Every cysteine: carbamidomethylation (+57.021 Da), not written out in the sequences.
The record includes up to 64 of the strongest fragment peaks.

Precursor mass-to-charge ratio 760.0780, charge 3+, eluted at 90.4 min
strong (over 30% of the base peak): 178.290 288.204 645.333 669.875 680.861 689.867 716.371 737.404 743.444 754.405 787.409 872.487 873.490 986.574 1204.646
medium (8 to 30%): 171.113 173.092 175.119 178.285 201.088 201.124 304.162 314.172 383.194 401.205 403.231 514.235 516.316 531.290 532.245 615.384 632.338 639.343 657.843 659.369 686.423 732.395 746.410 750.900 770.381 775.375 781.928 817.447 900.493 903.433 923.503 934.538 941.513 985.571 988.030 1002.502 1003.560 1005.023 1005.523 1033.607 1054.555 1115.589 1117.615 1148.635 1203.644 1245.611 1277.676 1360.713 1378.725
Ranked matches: not identified
Neutral mass: 2277.212 Da

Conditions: The sample was sourced from Escherichia coli. Conditions of this sample: fraction: peptide SEC fraction 8. Digestion enzyme: trypsin. Fragmentation: HCD; instrument: Orbitrap Fusion Lumos.